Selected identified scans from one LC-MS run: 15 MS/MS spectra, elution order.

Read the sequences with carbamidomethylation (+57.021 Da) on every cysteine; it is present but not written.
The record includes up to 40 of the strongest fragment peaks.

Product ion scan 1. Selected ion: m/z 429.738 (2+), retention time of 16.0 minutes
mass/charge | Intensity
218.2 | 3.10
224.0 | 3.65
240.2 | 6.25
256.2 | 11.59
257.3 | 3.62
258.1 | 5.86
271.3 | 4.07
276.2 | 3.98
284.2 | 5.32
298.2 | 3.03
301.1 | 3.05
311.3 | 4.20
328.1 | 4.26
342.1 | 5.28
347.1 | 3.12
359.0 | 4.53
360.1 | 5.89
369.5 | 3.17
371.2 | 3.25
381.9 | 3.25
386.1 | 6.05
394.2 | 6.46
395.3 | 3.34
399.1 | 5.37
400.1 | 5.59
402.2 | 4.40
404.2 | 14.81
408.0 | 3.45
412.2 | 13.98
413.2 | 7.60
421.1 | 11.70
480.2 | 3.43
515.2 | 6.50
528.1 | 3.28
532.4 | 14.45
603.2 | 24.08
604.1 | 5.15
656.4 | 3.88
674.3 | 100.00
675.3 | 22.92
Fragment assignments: 276.2 -> y_2+ +EK, 347.1 -> y_3+ +A, 404.2 -> y_4+ +G, 532.4 -> y_5+ +Q, 603.2 -> y_6+ +A, 674.3 -> y_7+ +A, 256.2 -> b_3+ +AIA, 515.2 -> y_5-NH3+, 656.4 -> y_7-H2O+, 604.1 -> y_6+ M+1, 675.3 -> y_7+ M+1
What it could be:
1. AIAAQGAEK (confident)
Matched intensity: 59%

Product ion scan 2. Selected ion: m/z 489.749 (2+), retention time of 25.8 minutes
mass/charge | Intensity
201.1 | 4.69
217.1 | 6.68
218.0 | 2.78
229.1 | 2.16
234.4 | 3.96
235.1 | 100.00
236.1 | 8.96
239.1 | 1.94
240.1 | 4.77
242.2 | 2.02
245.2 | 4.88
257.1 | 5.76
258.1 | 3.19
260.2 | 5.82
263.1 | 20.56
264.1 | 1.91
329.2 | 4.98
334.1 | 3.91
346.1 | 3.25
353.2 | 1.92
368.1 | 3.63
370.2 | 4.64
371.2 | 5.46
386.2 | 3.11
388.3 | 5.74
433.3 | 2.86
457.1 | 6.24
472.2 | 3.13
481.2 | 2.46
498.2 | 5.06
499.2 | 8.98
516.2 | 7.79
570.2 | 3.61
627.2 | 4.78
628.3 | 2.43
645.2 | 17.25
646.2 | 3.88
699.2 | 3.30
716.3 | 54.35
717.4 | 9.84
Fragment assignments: 260.2 -> y_2+ +LK, 388.3 -> y_3+ +Q, 516.2 -> y_4+ +Q, 645.2 -> y_5+ +E, 716.3 -> y_6+ +A, 263.1 -> b_2+ +DF, 334.1 -> b_3+ +A, 242.2 -> y_2-H2O+, 370.2 -> y_3-H2O+, 371.2 -> y_3-NH3+, 499.2 -> y_4-NH3+, 245.2 -> b_2-H2O+, 235.1 -> a_2+, 646.2 -> y_5+ M+1, 717.4 -> y_6+ M+1
What it could be:
1. DFAEQQLK (confident)
Matched intensity: 72%

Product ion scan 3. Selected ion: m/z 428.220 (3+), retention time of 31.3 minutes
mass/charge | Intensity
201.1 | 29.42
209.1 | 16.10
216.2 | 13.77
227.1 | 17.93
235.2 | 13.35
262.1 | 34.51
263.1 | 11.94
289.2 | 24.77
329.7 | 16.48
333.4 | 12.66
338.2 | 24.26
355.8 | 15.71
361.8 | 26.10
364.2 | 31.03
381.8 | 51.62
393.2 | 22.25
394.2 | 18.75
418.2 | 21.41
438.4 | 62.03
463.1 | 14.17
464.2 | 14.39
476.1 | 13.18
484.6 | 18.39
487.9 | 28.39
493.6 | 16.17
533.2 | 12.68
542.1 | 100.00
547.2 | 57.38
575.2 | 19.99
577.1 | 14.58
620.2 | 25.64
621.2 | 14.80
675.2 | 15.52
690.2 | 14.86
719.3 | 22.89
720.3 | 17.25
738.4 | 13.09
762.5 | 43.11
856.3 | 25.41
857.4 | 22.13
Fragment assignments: 262.1 -> y_2+ +DK, 393.2 -> y_3+ +M, 620.2 -> y_5+ +NL, 719.3 -> y_6+ +V, 856.3 -> y_7+ +H, 542.1 -> y_9++ +PE, 361.8 -> y_9+++, 201.1 -> b_2+ +SL
What it could be:
1. SLPEHVNLMDK (confident)
Matched intensity: 29%

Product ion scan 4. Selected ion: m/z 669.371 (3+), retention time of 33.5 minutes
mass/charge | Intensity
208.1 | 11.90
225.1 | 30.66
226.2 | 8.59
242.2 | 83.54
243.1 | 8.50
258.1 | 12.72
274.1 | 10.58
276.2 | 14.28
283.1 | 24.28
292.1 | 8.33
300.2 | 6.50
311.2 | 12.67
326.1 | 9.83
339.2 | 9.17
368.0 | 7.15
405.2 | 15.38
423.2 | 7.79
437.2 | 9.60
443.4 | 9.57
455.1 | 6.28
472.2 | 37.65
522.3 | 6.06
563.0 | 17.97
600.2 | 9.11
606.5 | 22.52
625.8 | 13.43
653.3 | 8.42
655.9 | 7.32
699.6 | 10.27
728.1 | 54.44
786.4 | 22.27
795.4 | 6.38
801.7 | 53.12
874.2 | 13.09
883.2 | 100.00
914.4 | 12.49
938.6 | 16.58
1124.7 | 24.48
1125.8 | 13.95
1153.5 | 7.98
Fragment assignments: 276.2 -> y_2+ +EK, 472.2 -> y_4+ +PV, 600.2 -> y_5+ +K, 786.4 -> y_7+ +GE, 914.4 -> y_8+ +K, 1124.7 -> y_10+ +PI, 563.0 -> y_10++, 606.5 -> y_11++ +S, 655.9 -> y_12++ +V, 699.6 -> y_13++ +S, 728.1 -> y_14++ +G, 801.7 -> y_15++ +F, 883.2 -> y_16++ +Y, 242.2 -> b_2+ +LQ, 405.2 -> b_3+ +Y, 795.4 -> b_7+, 258.1 -> y_2-H2O+, 455.1 -> y_4-NH3+, 225.1 -> b_2-NH3+, 1125.8 -> y_10+ M+1
What it could be:
1. LQYFGSVSPIKGEKPVEK (confident)
Matched intensity: 73%

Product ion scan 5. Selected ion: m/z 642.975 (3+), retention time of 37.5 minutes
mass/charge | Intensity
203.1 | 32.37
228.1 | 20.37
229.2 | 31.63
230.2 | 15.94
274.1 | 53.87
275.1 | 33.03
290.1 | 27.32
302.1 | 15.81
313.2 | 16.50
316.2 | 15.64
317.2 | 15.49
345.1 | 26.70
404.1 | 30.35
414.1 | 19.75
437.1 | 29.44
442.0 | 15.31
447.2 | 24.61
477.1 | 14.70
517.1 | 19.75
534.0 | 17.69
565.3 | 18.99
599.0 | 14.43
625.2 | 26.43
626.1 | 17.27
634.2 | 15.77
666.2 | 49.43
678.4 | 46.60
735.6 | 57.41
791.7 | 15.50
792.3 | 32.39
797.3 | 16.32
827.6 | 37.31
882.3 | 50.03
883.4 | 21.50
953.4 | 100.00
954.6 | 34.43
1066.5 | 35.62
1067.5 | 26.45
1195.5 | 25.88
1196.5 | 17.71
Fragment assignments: 290.1 -> y_2+ +DR, 437.1 -> y_3+ +F, 565.3 -> y_4+ +K, 666.2 -> y_5+ +T, 882.3 -> y_7+ +TD, 953.4 -> y_8+ +A, 477.1 -> y_8++, 1066.5 -> y_9+ +I, 534.0 -> y_9++, 1195.5 -> y_10+ +E, 678.4 -> y_11++ +C, 735.6 -> y_12++ +N, 792.3 -> y_13++ +L, 827.6 -> y_14++ +A, 274.1 -> b_3+ +AAM, 345.1 -> b_4+ +A, 883.4 -> y_7+ M+1, 954.6 -> y_8+ M+1, 1067.5 -> y_9+ M+1, 1196.5 -> y_10+ M+1
What it could be:
1. AAMALNCEIATDTKFDR (confident)
Matched intensity: 64%

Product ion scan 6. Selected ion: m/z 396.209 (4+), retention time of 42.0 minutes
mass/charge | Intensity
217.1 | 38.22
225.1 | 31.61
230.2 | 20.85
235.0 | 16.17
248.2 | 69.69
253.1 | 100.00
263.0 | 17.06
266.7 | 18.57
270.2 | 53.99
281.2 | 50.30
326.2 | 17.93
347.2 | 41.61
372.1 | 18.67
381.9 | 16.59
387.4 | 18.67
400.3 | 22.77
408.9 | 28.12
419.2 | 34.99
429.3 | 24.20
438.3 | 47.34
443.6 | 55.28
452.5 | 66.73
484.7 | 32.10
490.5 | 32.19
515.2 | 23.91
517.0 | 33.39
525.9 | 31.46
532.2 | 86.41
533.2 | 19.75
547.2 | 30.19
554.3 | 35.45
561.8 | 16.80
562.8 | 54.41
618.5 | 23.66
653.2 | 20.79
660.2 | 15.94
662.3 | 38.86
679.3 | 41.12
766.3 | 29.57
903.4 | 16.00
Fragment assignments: 248.2 -> y_2+ +TK, 347.2 -> y_3+ +V, 408.9 -> y_7++, 438.3 -> y_11+++, 490.5 -> y_12+++ +R, 270.2 -> b_2+ +LR, 766.3 -> b_6+, 554.3 -> b_9++ +HFG, 618.5 -> b_10++ +Q, 253.1 -> b_2-NH3+, 266.7 -> b_4++ or y_5++, 452.5 -> y_8++ or b_7++, 515.2 -> b_4-NH3+ or y_5-NH3+, 525.9 -> y_9++ or b_8++, 532.2 -> y_5+ or b_4+, 662.3 -> b_5-NH3+ or y_6-NH3+, 679.3 -> b_5+ or y_6+, 903.4 -> b_7+ or y_8+
What it could be:
1. LRFDFSHFGQVTK (confident)
Matched intensity: 56%

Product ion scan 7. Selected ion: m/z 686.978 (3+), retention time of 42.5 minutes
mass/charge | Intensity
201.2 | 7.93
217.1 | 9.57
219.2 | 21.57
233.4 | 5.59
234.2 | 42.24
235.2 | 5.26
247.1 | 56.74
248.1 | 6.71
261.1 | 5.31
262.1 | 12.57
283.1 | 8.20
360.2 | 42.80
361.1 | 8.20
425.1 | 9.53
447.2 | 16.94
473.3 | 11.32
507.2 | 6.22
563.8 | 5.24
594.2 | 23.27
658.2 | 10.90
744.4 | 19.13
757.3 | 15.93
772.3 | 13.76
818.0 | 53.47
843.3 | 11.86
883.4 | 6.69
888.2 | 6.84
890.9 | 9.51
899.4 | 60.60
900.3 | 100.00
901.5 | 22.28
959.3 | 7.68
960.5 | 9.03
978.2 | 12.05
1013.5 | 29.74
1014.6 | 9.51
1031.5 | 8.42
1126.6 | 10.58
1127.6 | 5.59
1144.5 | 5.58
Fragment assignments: 447.2 -> y_4+, 594.2 -> y_5+ +F, 757.3 -> y_6+ +Y, 888.2 -> y_7+ +M, 744.4 -> y_12++, 818.0 -> y_13++ +F, 899.4 -> y_14++ +Y, 262.1 -> b_2+ +NF, 425.1 -> b_3+ +Y, 883.4 -> b_14-H2O++, 234.2 -> a_2+, 890.9 -> y_14-NH3++ or y_14-H2O++
What it could be:
1. NFYFGREEQMYFGNTR (probable)
Matched intensity: 38%

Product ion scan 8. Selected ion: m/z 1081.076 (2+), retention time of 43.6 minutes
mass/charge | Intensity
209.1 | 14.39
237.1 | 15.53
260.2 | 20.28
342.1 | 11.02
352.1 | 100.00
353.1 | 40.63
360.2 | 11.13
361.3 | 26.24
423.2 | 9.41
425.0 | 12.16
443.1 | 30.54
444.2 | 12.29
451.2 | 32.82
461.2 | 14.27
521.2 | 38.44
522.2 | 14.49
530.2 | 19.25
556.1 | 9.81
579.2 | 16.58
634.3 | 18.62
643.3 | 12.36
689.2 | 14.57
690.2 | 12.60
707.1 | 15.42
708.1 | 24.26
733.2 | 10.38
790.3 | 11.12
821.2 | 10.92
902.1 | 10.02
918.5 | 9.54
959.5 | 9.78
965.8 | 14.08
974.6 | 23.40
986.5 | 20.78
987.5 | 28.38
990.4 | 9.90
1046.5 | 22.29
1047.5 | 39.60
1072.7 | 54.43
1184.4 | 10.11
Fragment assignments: 530.2 -> y_5+, 643.3 -> y_6+ +I, 790.3 -> y_7+ +F, 986.5 -> y_9+ +PV, 352.1 -> b_3+ +TLH, 451.2 -> b_4+ +V, 579.2 -> b_5+ +Q, 423.2 -> a_4+
What it could be:
1. TLHVQTASSSYPVFIGQGIR (probable)
Matched intensity: 27%

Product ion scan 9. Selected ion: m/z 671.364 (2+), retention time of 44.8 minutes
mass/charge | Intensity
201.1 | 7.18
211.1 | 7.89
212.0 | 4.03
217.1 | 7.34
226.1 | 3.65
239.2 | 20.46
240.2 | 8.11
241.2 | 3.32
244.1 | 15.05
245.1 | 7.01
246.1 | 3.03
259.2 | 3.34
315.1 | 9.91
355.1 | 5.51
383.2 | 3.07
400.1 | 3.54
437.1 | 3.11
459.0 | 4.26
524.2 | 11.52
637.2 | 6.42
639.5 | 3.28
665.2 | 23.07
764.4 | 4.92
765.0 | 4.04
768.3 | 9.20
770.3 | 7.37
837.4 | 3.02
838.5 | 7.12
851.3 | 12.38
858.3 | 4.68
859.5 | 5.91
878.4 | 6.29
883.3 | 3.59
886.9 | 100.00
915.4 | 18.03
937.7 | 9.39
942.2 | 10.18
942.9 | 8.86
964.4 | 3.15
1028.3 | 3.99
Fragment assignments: 244.1 -> y_2+ +PK, 770.3 -> y_7+, 883.3 -> y_8+ +I, 201.1 -> b_2+ +SL, 459.0 -> b_4+ +EE, 226.1 -> y_2-H2O+, 355.1 -> y_3-H2O+, 838.5 -> b_8-H2O+
What it could be:
1. SLEEIGQVLEPK (probable)
Matched intensity: 14%

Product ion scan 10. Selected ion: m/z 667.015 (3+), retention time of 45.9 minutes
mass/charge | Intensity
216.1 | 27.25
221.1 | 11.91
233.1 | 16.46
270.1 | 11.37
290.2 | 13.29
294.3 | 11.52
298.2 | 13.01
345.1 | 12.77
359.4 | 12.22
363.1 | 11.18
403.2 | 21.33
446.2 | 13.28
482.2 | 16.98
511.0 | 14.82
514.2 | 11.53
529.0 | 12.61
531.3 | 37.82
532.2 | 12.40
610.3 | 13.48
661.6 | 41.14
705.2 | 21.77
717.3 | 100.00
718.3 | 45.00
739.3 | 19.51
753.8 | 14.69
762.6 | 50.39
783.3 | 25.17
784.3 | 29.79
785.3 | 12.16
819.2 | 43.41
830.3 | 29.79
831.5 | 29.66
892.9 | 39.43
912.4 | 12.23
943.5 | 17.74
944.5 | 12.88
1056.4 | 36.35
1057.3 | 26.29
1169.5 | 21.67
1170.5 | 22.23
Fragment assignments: 290.2 -> y_2+ +DR, 403.2 -> y_3+ +I, 531.3 -> y_4+ +Q, 717.3 -> y_5+ +W, 830.3 -> y_6+ +I, 943.5 -> y_7+ +L, 270.1 -> b_2+ +RL, 482.2 -> b_4+ +PD, 610.3 -> b_5+ +Q, 739.3 -> b_6+ +E, 1056.4 -> b_9+ +STE, 529.0 -> b_9++, 1169.5 -> b_10+ +L, 514.2 -> y_4-NH3+, 532.2 -> y_4+ M+1, 718.3 -> y_5+ M+1, 944.5 -> y_7+ M+1, 1057.3 -> b_9+ M+1
What it could be:
1. RLPDQESTELIWQIDR (confident)
Matched intensity: 49%

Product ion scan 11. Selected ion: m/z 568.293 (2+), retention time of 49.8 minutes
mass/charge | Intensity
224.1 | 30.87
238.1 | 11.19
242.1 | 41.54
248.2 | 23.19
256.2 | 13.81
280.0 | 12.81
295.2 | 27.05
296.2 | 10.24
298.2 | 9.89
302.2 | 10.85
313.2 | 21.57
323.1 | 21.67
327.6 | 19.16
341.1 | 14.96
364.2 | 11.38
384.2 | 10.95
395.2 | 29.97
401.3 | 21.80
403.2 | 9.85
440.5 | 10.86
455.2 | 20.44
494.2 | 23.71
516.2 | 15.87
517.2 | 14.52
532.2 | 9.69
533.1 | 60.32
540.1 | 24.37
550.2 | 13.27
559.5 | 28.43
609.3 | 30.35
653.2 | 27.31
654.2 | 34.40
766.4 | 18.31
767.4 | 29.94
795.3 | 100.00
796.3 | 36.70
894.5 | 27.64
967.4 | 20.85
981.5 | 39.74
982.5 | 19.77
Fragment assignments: 248.2 -> y_2+ +TK, 395.2 -> y_3+ +F, 494.2 -> y_4+ +V, 609.3 -> y_5+ +D, 795.3 -> y_6+ +W, 894.5 -> y_7+ +V, 981.5 -> y_8+ +S, 242.1 -> b_3+ +GPS, 341.1 -> b_4+ +V, 224.1 -> b_3-H2O+, 323.1 -> b_4-H2O+, 313.2 -> a_4+, 559.5 -> parent-H2O++, 796.3 -> y_6+ M+1, 982.5 -> y_8+ M+1
What it could be:
1. GPSVWDVFTK (confident)
Matched intensity: 51%

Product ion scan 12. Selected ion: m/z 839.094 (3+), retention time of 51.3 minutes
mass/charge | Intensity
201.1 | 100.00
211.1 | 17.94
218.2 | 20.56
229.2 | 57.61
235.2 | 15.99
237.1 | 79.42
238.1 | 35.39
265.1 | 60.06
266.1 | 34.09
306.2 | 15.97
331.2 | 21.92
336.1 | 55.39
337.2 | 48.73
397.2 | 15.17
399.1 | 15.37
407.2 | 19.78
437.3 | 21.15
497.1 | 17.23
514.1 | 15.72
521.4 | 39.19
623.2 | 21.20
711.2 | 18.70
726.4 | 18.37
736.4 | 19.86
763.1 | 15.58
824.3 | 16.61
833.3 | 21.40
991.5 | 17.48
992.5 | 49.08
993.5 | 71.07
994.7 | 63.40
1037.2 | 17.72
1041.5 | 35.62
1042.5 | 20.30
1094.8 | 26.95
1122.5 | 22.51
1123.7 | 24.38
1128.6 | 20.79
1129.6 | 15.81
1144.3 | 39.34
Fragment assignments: 218.2 -> y_2+ +AK, 331.2 -> y_3+ +L, 623.2 -> y_5+ +YE, 736.4 -> y_6+ +L, 437.3 -> y_7++ +H, 1041.5 -> y_9+ +PA, 1128.6 -> y_10+ +S, 1037.2 -> y_19++, 1094.8 -> y_20++ +D, 1144.3 -> y_21++ +V, 763.1 -> y_21+++, 229.2 -> b_2+ +EV, 211.1 -> b_2-H2O+, 201.1 -> a_2+, 521.4 -> y_14+++ or y_9++, 833.3 -> parent-H2O+++, 1042.5 -> y_9+ M+1, 1129.6 -> y_10+ M+1
What it could be:
1. EVVDGGFHINTAFSPAHLYELAK (probable)
Matched intensity: 42%

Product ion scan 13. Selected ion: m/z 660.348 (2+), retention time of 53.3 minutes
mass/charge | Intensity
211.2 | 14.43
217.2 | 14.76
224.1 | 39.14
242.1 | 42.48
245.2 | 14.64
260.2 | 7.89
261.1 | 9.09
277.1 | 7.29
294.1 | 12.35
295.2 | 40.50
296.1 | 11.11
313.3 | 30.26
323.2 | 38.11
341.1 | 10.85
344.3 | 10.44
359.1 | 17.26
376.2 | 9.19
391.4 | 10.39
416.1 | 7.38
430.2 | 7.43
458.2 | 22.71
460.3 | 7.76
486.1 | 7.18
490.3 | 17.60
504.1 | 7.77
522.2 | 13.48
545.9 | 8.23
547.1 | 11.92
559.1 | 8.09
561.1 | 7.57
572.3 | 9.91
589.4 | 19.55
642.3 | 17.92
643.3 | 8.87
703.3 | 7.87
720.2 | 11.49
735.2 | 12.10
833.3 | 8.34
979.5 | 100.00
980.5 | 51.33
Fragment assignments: 260.2 -> y_2+ +LK, 522.2 -> y_4+ +MM, 979.5 -> y_8+, 490.3 -> y_8++, 341.1 -> b_4+, 504.1 -> y_4-H2O+, 224.1 -> b_3-H2O+, 323.2 -> b_4-H2O+, 242.1 -> b_3+ or y_2-H2O+, 980.5 -> y_8+ M+1
What it could be:
1. GPSVPFNVMMLK (confident)
Matched intensity: 46%

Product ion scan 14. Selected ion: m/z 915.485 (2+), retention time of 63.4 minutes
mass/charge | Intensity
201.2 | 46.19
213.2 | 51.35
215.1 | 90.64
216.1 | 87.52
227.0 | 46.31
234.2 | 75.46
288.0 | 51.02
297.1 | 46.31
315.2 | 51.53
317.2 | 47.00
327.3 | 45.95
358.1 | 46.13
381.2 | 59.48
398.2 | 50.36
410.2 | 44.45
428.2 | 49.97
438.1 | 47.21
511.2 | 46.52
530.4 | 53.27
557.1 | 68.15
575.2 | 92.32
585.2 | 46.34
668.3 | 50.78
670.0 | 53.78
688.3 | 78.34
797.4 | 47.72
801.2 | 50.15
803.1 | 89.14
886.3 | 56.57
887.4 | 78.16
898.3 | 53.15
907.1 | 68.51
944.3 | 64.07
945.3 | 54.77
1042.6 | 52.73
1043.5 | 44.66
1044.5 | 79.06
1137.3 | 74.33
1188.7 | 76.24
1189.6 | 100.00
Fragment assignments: 234.2 -> y_2+ +SK, 381.2 -> y_3+ +F, 438.1 -> y_4+ +G, 585.2 -> y_5+ +F, 886.3 -> y_8+ +PGF, 797.4 -> b_7+, 944.3 -> b_8+ +F
What it could be:
1. ERDGLIIFPGFFGFSK (probable)
Matched intensity: 16%

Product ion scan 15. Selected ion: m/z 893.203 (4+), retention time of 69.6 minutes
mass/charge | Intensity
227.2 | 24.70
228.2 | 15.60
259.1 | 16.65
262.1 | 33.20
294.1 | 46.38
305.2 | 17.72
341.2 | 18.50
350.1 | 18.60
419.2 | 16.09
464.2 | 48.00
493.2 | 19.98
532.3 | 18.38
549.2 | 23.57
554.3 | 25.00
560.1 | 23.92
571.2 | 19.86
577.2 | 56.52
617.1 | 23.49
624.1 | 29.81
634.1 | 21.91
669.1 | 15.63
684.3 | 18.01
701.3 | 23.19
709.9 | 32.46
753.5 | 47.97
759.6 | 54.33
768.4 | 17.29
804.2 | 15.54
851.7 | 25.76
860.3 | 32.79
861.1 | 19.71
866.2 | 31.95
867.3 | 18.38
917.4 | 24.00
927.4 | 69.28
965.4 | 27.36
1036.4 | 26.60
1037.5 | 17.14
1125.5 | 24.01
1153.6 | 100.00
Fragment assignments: 305.2 -> y_3+ +SAK, 493.2 -> y_5+ +GM, 624.1 -> y_6+ +M, 753.5 -> y_7+ +E, 866.2 -> y_8+ +L, 965.4 -> y_9+ +V, 1036.4 -> y_10+ +A, 1125.5 -> b_11+, 768.4 -> b_15++, 860.3 -> b_17++ +LA, 419.2 -> y_4-NH3+, 867.3 -> y_8+ M+1, 1037.5 -> y_10+ M+1
What it could be:
1. TGGNFNNHIGLPLTVLAMPENTEIAVLEMGMSAK (probable)
Matched intensity: 28%

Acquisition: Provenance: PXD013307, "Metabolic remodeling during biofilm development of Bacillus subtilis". Sample species: Bacillus subtilis subsp. subtilis NCIB 3610 = ATCC 6051 = DSM 10. Experimental condition: strain: NCIB 3610; material: pellicle biofilm cells; time: 32 h. The peptides come from proteins digested with trypsin. Fragmentation: HCD. Fragment m/z values are accurate only to about 0.5.